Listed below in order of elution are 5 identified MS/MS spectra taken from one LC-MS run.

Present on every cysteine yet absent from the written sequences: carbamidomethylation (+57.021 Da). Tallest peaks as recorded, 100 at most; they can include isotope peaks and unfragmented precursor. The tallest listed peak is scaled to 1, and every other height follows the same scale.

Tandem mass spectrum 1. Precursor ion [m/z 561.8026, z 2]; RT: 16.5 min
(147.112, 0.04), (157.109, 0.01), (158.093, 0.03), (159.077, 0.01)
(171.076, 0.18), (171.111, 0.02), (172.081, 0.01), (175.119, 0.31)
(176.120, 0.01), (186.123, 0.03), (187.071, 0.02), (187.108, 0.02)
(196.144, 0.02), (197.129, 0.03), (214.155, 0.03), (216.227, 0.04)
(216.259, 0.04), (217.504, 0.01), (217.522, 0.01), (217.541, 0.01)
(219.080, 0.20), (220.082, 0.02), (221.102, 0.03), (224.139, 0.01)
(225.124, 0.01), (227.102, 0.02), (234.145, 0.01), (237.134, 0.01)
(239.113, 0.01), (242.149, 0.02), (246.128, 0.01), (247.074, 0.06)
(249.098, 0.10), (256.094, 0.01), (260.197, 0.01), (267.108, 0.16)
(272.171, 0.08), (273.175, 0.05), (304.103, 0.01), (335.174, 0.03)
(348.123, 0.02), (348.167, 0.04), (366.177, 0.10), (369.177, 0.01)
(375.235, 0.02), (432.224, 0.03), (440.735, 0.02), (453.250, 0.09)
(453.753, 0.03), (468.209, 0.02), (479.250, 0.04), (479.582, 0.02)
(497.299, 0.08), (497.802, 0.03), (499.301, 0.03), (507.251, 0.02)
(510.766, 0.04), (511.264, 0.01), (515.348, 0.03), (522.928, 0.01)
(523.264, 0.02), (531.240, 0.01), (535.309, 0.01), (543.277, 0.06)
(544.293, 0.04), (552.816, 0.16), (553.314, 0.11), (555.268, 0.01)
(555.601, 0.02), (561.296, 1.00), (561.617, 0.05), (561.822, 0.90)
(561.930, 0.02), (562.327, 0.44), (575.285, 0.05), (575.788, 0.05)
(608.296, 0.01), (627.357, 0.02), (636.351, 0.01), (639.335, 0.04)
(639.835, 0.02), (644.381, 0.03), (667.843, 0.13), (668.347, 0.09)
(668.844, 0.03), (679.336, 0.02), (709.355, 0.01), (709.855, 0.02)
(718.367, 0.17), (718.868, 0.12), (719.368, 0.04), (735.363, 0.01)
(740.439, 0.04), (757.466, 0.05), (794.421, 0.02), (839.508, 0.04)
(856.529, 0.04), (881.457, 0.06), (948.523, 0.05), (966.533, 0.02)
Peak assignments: {"147.11": "y1", "214.16": "a2", "224.14": "b2-H2O", "225.12": "b2-NH3", "242.15": "b2", "260.20": "y2", "369.18": "b4-NH3", "432.22": "y9-H2O++", "535.31": "y5", "636.35": "y6", "794.42": "y8", "881.46": "y9"}
Putative peptide: QLSGTTSTSLK
Reliability: 90%
Mods: none
Formula: C46H83N13O19
Share of listed intensity explained: 4%
From protein: GPRIN family member 3 (GPRIN3, G3N2G3)
Observed mass: 1121.591 Da
Order not fixed by the main ion series: Q1-L2, G4-T5, S7-S9

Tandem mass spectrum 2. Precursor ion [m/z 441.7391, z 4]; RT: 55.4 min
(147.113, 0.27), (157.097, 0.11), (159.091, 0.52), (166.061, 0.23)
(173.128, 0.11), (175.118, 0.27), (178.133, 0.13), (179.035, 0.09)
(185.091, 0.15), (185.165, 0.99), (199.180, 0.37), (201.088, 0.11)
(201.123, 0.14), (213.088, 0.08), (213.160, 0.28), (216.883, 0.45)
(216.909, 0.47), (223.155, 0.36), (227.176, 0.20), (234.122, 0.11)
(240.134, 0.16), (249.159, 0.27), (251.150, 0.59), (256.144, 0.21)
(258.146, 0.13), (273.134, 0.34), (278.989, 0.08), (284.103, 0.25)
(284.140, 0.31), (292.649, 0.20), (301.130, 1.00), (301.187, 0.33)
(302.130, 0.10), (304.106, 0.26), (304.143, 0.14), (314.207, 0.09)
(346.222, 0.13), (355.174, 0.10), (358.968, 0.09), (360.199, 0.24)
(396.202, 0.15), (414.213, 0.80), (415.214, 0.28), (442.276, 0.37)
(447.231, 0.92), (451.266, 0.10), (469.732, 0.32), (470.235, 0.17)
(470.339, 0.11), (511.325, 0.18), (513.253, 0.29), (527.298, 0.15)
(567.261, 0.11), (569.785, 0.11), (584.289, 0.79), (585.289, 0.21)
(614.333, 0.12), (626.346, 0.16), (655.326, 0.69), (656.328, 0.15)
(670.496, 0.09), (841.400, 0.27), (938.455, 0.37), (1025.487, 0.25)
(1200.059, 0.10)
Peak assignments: {"157.10": "int. SP-CO", "159.09": "imm W", "173.13": "int. LS-CO", "175.12": "y1", "185.09": "int. SP", "185.17": "a2", "199.18": "int. LL-CO", "201.12": "int. LS", "213.16": "b2", "223.16": "int. HL-CO", "227.18": "int. LL", "251.15": "int. HL", "273.13": "int. YH-CO", "284.14": "y5-NH3++", "292.65": "y5++", "301.13": "int. YH", "314.21": "int. LLS", "355.17": "int. PWA", "360.20": "y3", "414.21": "int. LYH", "415.21": "int. LYH iso1", "447.23": "y4", "451.27": "int. HLLS", "469.73": "y8++", "470.24": "y8++ iso1", "513.25": "y9++", "527.30": "int. LYHL", "567.26": "y5-NH3", "569.79": "y10++", "584.29": "y5", "585.29": "y5 iso1", "655.33": "y6", "656.33": "y6 iso1", "841.40": "y7", "938.46": "y8", "1025.49": "y9"}
Putative peptide: VLYHLLSPWAHSANR
Reliability: 99%
Mods: none
Formula: C82H122N24O20
Share of listed intensity explained: 70%
From protein: TBC1 domain family member 8B (TBC1D8B, F1MSJ6)
Observed mass: 1762.927 Da
Order not fixed by the main ion series: V1-L2, Y3-L5, A13-N14

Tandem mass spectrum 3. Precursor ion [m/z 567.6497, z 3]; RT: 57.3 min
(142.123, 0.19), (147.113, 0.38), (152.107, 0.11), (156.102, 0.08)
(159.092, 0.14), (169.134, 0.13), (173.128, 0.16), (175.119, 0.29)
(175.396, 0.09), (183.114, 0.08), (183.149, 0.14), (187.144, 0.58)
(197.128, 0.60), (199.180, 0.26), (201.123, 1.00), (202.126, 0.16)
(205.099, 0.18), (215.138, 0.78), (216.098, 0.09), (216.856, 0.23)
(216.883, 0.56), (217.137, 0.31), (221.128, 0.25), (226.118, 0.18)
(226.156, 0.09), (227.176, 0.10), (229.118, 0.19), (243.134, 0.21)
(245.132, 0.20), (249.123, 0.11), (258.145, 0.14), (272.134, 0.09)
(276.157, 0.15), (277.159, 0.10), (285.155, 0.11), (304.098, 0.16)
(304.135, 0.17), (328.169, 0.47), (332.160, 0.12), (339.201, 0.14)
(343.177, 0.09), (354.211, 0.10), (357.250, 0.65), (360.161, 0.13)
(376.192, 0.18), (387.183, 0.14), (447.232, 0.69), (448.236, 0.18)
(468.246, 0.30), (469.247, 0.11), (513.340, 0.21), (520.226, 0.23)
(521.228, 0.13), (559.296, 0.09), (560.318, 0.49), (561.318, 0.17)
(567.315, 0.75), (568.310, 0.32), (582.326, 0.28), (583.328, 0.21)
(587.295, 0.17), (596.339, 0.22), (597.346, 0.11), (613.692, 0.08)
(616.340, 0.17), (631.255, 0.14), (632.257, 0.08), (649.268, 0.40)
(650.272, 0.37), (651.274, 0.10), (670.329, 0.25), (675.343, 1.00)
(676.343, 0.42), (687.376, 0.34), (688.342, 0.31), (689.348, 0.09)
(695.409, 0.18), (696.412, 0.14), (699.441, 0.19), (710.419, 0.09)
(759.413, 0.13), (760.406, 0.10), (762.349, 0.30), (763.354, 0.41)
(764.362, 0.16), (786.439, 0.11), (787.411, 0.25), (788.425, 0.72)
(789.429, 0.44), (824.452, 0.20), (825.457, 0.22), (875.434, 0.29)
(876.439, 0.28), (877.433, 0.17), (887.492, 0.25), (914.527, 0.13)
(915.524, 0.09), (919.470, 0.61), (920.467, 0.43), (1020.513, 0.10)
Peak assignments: {"147.11": "y1", "272.13": "b2", "357.25": "y3", "513.34": "y5", "559.30": "a5", "587.30": "b5", "670.33": "b6-H2O", "688.34": "b6", "689.35": "b6 iso1", "699.44": "y7", "759.41": "a7", "787.41": "b7", "914.53": "y9", "915.52": "y9 iso1"}
Putative peptide: DRAPFTVTNSVGVPIK
Reliability: 90%
Mods: none
Formula: C76H125N21O23
Share of listed intensity explained: 12%
From protein: Vacuolar protein sorting 13 homolog C (VPS13C, E1BPX1)
Observed mass: 1699.927 Da
Order not fixed by the main ion series: D1-R2, A3-F5, T8-N9, S10-V11, G12-V13, P14-I15

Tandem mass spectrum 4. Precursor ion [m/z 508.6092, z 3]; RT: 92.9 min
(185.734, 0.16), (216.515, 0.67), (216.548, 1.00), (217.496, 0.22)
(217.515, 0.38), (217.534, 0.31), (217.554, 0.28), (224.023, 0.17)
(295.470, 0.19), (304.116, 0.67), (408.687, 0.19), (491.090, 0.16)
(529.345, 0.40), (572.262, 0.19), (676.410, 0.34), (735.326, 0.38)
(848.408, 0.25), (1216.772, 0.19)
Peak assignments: {"529.35": "y4", "572.26": "b5", "676.41": "y5", "735.33": "b6", "848.41": "b7"}
Putative peptide: GRWDGYLFQLLR
Reliability: 90%
Mods: none
Formula: C72H106N20O17
Share of listed intensity explained: 25%
Observed mass: 1522.806 Da
Order not fixed by the main ion series: G1-G5, Q9-R12

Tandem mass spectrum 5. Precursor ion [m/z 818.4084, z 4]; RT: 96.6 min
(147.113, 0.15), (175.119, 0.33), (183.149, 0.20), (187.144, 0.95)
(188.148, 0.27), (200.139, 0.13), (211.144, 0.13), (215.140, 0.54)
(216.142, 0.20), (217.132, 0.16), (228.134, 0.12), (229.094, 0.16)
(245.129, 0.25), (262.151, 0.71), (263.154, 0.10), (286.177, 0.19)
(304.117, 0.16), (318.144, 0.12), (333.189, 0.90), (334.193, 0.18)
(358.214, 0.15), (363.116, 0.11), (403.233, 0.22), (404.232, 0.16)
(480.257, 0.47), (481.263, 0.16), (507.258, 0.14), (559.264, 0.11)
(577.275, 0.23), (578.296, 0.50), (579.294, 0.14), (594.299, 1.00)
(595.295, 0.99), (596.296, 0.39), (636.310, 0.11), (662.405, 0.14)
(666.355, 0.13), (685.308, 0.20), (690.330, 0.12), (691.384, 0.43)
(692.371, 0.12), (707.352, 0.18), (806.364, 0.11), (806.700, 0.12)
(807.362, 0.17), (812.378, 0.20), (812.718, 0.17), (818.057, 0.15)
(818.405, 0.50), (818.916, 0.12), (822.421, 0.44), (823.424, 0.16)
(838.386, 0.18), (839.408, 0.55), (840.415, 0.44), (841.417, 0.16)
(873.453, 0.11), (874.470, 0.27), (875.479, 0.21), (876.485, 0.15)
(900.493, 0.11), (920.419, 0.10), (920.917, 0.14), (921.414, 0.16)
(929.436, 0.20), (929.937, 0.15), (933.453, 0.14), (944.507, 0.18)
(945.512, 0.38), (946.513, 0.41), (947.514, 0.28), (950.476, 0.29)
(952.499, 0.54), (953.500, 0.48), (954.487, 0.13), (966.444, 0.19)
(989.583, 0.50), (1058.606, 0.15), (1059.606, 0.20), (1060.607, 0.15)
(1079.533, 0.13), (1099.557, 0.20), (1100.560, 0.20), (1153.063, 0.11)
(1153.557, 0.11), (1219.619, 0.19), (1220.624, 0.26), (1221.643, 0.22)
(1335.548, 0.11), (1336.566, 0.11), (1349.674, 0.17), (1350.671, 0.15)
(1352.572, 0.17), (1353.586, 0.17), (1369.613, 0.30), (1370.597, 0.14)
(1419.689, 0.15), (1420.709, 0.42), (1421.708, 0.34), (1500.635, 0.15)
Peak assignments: {"147.11": "y1", "245.13": "y4-H2O++", "507.26": "y4", "578.30": "y5", "579.29": "y5 iso1", "636.31": "b5", "691.38": "y6", "707.35": "b6", "818.41": "p++++", "822.42": "y7", "823.42": "y7 iso1", "838.39": "b7", "933.45": "y8-NH3", "950.48": "y8", "966.44": "b8"}
Putative peptide: QLHEQAMQFGQLLTHLDTTQQMIACSLK
Reliability: 90%
Mods: only the fixed ones
Formula: C140H228N40O44S3
Share of listed intensity explained: 15%
From protein: Dynactin subunit 2 (DCTN2, Q3ZCF0)
Observed mass: 3269.604 Da
Order not fixed by the main ion series: Q1-Q5, F9-Q20, C25-L27

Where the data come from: Species: Bos taurus. The sample: material: anterior pituitary; treatment: high plane of nutrition; time: 21 weeks of age. Digestion enzyme: trypsin. MS instrument: Q Exactive HF | fragmentation: HCD.